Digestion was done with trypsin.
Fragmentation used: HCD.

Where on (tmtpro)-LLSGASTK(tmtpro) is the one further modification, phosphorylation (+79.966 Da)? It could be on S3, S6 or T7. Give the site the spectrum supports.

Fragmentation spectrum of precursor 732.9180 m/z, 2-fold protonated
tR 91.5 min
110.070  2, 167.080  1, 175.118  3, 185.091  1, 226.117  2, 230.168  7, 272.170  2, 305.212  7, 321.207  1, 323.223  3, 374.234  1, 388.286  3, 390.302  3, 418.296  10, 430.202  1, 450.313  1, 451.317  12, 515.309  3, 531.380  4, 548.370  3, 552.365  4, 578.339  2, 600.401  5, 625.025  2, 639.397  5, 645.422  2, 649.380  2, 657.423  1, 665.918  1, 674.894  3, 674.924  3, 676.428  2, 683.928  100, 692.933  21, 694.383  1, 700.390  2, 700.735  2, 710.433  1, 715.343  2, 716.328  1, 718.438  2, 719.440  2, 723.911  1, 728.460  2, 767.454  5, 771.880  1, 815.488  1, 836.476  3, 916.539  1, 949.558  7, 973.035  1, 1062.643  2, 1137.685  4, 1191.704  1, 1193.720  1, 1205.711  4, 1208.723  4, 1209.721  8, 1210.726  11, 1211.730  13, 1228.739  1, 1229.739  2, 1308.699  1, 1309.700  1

With the modification on S3 there is a fit to y3+ at 639.397, y4+ at 710.433 and y5+ at 767.454; with it on S6 there is not. Ion(s) y2+ at 552.365, y3+ at 639.397 and y5+ at 767.454: match for S3, no match for T7. The modification is located at S3, i.e. (tmtpro)-LLS(ph)GASTK(tmtpro).

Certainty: 99%
Fragment matches: whole tag = 305.212; a1+ = 390.302; b1+ = 418.296; y1+ = 451.317; b2+ = 531.380; y2+ = 552.365; b3-H3PO4+ = 600.401; y3+ = 639.397; b4-H3PO4+ = 657.423; prec-H3PO4++ = 683.928; y4+ = 710.433; prec-H2O++ = 723.911; b5-H3PO4+ = 728.460; y5+ = 767.454; b6-H3PO4+ = 815.488; y6-H3PO4+ = 836.476; b7-H3PO4+ = 916.539; y7-H3PO4+ = 949.558